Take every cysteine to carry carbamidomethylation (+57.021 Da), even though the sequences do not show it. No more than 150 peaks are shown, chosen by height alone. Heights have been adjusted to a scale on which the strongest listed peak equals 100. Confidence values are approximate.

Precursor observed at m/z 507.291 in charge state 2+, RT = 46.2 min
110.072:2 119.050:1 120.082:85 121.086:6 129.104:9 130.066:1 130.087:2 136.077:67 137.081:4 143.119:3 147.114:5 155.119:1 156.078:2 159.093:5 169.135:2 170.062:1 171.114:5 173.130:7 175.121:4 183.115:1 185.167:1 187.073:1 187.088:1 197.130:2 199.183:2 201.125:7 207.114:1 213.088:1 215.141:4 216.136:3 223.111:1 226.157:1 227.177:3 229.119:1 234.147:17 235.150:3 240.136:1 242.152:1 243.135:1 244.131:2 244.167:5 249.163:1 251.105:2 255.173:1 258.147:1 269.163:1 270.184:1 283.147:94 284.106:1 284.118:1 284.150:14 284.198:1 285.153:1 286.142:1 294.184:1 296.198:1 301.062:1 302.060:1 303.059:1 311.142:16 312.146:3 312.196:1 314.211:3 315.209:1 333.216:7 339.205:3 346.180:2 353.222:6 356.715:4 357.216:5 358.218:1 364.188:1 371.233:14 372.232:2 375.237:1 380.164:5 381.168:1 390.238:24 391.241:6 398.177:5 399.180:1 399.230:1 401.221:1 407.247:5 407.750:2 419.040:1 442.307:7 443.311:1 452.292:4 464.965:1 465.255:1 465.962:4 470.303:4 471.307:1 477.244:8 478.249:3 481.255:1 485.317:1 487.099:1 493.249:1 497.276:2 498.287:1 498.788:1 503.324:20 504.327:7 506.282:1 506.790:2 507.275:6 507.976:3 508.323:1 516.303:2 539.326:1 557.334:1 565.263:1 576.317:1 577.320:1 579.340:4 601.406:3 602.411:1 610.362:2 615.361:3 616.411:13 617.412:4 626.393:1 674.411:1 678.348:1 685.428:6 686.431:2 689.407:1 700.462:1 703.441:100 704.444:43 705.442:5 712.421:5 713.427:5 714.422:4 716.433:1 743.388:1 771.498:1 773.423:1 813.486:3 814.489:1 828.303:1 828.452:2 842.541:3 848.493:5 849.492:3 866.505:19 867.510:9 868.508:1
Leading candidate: FYSLLGVSK
ID confidence: 0.99
Elemental formula: C49H76N10O13
Monoisotopic mass: 1012.5593 Da
Bonds covered: 8 of 8
Source protein: DnaJ homolog subfamily C member 10 (DNAJC10, Q8IXB1)
Matched peaks:
120.082	imm. F
121.086	imm. F 13C
129.104	y1-H2O
130.087	y1-NH3
136.077	imm. Y
137.081	imm. Y 13C
143.119	internal LG-CO
147.114	y1
171.114	internal LG
173.130	internal SL-CO
183.115	internal SL-H2O
199.183	internal LL-CO
201.125	internal SL
216.136	y2-H2O
223.111	internal YS-CO
227.177	internal LL
234.147	y2
235.150	y2 13C
244.131	internal GVS
251.105	internal YS
270.184	internal LGV
283.147	a2
284.150	a2 13C
284.198	internal LLG
285.153	a2 13C2
296.198	internal SLL-H2O
311.142	b2
312.146	b2 13C
314.211	internal SLL
315.209	y3-H2O
333.216	y3
346.180	internal YSL-H2O
357.216	internal LGVS
358.218	internal LGVS 13C
364.188	internal YSL
371.233	internal SLLG
380.164	b3-H2O
381.168	b3-H2O 13C
390.238	y4
391.241	y4 13C
398.177	b3
399.180	b3 13C
485.317	y5-H2O
493.249	b4-H2O
498.287	precursor-H2O 2+
498.788	precursor-H2O 2+ 13C
503.324	y5
504.327	y5 13C
616.411	y6
617.412	y6 13C
685.428	y7-H2O
686.431	y7-H2O 13C
703.441	y7
704.444	y7 13C
705.442	y7 13C2
848.493	y8-H2O
849.492	y8-H2O 13C
866.505	y8
867.510	y8 13C
868.508	y8 13C2

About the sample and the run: Source organism: Homo sapiens. The experiment used HCD for fragmentation.